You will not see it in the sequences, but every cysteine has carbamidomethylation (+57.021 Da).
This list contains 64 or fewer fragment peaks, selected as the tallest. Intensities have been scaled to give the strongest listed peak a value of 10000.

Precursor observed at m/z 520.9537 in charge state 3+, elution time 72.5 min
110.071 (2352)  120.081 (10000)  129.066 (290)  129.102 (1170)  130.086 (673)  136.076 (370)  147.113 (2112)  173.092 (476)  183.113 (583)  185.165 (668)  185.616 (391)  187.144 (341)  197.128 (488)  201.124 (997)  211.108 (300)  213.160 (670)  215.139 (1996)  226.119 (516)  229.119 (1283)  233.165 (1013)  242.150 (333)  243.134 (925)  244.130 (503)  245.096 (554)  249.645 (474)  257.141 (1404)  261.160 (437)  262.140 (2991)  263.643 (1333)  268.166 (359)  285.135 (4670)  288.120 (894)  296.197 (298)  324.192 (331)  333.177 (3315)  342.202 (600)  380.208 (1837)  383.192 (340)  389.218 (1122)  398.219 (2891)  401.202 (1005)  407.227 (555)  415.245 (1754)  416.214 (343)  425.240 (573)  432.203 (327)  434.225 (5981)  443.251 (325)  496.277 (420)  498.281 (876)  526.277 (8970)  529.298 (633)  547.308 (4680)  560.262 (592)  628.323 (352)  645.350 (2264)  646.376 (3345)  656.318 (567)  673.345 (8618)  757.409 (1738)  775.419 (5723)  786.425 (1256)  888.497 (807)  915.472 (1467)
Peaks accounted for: [(110.071, "H immonium"), (120.081, "F immonium"), (129.102, "y1-18"), (130.086, "y1-17"), (147.113, "y1"), (173.092, "internal TA"), (185.165, "internal VL-28"), (187.144, "internal LT-28"), (197.128, "internal LT-18"), (201.124, "internal EV-28"), (211.108, "internal EV-18"), (213.160, "internal VL"), (215.139, "internal LT"), (229.119, "internal EV"), (233.165, "internal FI-28"), (242.150, "internal IQ"), (243.134, "internal IE"), (244.130, "y2-18"), (257.141, "a2"), (261.160, "internal FI"), (262.140, "y2"), (263.643, "b4^2"), (285.135, "b2"), (288.120, "internal TAD"), (324.192, "internal IEV-18"), (333.177, "y3"), (342.202, "internal IEV"), (380.208, "b3-18"), (389.218, "internal FIQ"), (398.219, "b3"), (401.202, "internal LTAD"), (416.214, "y4-18"), (434.225, "y4"), (443.251, "internal EVLT"), (498.281, "a4"), (526.277, "b4"), (529.298, "y5-18"), (547.308, "y5"), (645.350, "a5"), (646.376, "y6"), (656.318, "b5-17"), (673.345, "b5"), (757.409, "y7-18"), (775.419, "y7"), (786.425, "b6"), (888.497, "y8"), (915.472, "b7")]
Candidate peptides:
#1 HFIQFIEVLTADK | secure
Mods: none | Molecular formula: C74H113N17O20 | Bond coverage: 11 of 12 | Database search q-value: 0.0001 | Organism: Dehalobacter restrictus | Precursor neutral mass: 1559.839 Da

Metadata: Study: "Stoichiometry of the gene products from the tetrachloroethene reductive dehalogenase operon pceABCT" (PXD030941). Species of origin: Dehalobacter restrictus. Cleaved with trypsin. Tandem mass spectra were obtained on Orbitrap Exploris 480 by means of HCD fragmentation.